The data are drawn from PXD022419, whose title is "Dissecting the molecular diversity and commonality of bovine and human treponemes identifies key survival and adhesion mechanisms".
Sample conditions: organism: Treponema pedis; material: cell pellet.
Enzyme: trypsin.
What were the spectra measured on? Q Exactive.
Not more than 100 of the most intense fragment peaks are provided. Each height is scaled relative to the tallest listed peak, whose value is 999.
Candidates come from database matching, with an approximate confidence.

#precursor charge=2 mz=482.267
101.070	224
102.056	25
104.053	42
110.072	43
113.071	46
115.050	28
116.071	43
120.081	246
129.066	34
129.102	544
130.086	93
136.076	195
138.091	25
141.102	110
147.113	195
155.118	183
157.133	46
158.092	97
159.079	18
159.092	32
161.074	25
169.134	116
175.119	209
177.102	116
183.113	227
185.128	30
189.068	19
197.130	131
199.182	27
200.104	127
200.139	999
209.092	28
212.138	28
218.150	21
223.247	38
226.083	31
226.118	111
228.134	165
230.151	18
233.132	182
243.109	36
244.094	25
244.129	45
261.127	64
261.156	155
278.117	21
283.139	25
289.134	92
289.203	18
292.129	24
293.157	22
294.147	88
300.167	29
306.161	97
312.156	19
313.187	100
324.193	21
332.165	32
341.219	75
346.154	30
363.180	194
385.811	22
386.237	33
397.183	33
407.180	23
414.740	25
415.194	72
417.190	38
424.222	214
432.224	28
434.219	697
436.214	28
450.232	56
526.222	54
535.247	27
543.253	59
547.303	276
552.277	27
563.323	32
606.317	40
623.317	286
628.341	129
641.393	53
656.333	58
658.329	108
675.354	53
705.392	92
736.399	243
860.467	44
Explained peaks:
ion	m/z
y1	147.113
y2	261.156
y3	424.222
y4	552.277
y5	623.317
y6	736.399
b2	228.134
b3	341.219
y1-H2O	129.102
y1-NH3	130.086
y2-NH3	244.129
y4-NH3	535.247
b3-NH3	324.193
a2	200.139
internal-LAQ	313.187
imm Q	101.070
imm Y	136.076
Call: NLLAQYNK [99%]
Modified residues: none | Chemical formula: C43H70N12O13 | Bonds covered: 6 of 7 | Order taken from the database: N1-L2
Probable second peptide in the scan: GNKDQINQLAGMR, charge 3, m/z 482.25; its peaks: y1 175.119, b3 300.167, y2 306.161, y3 363.180, b4 415.194, y4 434.219, b5 543.253, y5 547.303, b6 656.333